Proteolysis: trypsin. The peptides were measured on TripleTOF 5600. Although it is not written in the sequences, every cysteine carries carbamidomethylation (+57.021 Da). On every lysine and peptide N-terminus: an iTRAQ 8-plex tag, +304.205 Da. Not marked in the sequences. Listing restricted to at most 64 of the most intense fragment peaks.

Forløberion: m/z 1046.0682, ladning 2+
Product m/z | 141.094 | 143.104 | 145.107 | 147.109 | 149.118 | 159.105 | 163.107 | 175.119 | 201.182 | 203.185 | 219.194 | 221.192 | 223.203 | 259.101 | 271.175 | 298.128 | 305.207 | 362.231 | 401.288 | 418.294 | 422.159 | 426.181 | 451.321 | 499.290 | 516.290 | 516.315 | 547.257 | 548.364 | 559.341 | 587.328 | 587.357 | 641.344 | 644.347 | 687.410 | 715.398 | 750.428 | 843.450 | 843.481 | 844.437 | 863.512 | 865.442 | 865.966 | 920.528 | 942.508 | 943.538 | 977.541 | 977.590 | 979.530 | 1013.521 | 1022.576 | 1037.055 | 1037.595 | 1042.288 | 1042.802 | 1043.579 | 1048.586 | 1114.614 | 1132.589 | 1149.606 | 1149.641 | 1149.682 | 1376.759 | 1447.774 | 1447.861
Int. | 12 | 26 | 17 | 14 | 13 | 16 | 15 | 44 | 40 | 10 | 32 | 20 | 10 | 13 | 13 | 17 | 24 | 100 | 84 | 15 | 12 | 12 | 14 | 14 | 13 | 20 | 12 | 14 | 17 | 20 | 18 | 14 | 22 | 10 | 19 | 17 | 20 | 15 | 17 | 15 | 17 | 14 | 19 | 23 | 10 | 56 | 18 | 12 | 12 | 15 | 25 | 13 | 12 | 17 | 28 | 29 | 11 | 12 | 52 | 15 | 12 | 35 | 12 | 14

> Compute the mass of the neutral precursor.
M = (m/z − 1.00728) × 2 = 2090.122 Da.

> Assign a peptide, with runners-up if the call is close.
{"GPGAGAQVTAGGIFSDILR": "99%"}

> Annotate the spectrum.
  175.119 y1
  271.175 y2-NH3
  362.231 b1
  401.288 y3
  499.290 y4-NH3
  516.290 y10-NH3++
  516.315 b3
  587.357 b4
  644.347 b5
  687.410 a6
  715.398 b6
  750.428 y6
  843.450 b7
  863.512 y7
  865.442 y18++
  920.528 y8
  942.508 b8
  977.541 y9
  1037.055 precursor-H2O++
  1037.595 precursor-NH3++
  1043.579 b9
  1048.586 y10
  1114.614 b10
  1132.589 y11-NH3
  1149.641 y11
  1376.759 y13
  1447.774 y14

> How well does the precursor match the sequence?
The mass error is -10.0 ppm, as the calculated m/z is 1046.0786.

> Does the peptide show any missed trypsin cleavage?
No site was missed.

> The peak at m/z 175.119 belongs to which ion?
The peak at m/z 175.119 comes from y1, that is, the last residue (R), charge 1+.

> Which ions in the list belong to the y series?
y1, y3, y6, y7, y8, y9, y10, y11, y13, y14 and y18.